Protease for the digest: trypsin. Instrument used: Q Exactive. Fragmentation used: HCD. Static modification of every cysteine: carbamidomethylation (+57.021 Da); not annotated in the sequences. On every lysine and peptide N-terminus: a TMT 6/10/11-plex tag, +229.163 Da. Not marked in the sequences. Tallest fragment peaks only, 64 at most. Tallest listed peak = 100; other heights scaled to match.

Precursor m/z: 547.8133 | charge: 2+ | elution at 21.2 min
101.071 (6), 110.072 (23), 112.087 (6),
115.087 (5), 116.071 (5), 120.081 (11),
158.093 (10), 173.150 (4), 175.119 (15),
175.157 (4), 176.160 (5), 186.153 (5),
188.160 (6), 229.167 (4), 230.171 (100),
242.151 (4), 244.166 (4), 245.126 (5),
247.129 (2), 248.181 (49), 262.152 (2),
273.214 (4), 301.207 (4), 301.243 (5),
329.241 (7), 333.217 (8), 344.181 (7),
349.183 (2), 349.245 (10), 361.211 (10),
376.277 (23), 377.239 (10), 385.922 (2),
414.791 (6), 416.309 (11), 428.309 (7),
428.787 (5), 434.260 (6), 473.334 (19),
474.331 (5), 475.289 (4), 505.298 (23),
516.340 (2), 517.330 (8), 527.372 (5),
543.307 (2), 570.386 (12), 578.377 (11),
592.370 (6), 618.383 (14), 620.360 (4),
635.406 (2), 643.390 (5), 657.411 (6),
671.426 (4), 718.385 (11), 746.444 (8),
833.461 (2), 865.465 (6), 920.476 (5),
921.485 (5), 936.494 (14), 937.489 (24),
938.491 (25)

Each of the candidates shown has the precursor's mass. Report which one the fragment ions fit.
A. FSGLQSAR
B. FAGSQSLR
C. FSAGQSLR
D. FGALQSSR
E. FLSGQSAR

Answer: D

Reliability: 99%
Annotated peaks: [(230.17, "tag ion"), (505.30, "b(3)"), (175.12, "y(1)"), (618.38, "b(4)"), (120.08, "imm. F"), (718.39, "y(7)"), (377.24, "b(1)"), (349.25, "a(1)"), (158.09, "y(1)-NH3"), (746.44, "b(5)"), (434.26, "b(2)"), (101.07, "imm. Q"), (112.09, "imm. R-NH3"), (245.13, "y(2)-NH3"), (242.15, "internal GAL"), (349.18, "y(3)"), (262.15, "y(2)")]